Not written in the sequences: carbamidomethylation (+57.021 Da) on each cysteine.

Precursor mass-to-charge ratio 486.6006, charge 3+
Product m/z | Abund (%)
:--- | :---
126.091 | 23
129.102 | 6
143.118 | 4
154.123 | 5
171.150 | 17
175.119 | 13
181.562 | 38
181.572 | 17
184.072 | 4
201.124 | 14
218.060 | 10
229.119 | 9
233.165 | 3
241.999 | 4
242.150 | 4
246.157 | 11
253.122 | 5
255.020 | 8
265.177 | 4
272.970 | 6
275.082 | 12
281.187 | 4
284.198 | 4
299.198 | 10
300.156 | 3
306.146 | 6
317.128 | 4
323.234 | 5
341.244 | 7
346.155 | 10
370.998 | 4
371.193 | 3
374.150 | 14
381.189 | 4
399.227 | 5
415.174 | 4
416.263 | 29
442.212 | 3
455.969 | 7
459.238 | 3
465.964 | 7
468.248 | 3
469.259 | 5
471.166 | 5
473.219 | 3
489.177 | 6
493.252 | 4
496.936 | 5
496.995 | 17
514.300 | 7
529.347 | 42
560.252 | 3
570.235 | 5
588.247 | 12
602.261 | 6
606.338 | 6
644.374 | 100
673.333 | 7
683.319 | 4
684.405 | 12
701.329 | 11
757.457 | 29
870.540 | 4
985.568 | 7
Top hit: GCGVVDILDLK[Acetyl]AR
Certainty: very high
Formula: C62H108N18O20S
Monoisotopic mass: 1456.7708 Da
Cleavages seen: 11 of 12
Protein match: U3 small nucleolar RNA-associated protein 4 (UTP4, Q06679)
Protein positions: 546-558
Taxon: Saccharomyces cerevisiae
Measured neutral mass: 1456.780 Da
Ions assigned:
imm(K(ac)-NH3): 126.09
imm(K(ac)): 143.12
y1: 175.12
internal DI-CO: 201.12
b2: 218.06
internal DI: 229.12
internal K[Acetyl]A: 242.15
y2: 246.16
y4^2: 265.18
b3: 275.08
internal LK[Acetyl]: 284.20
internal CGV: 317.13
a4: 346.16
internal GVVD: 371.19
b4: 374.15
internal DLK[Acetyl]: 399.23
y3: 416.26
b5: 473.22
y4: 529.35
a6: 560.25
b6-H2O: 570.24
b6: 588.25
y5: 644.37
a7: 673.33
b7-H2O: 683.32
b7: 701.33
y6: 757.46
y7: 870.54
y8: 985.57

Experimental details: Origin (species): Saccharomyces cerevisiae. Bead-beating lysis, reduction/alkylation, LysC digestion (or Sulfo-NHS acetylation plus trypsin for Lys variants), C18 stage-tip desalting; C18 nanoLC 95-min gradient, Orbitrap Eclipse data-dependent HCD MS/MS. Sample conditions: material: cells; medium: medium lacking leucine and uracil. Protein cleavage by trypsin. The instrument in this experiment was Orbitrap Eclipse; ions were fragmented by HCD.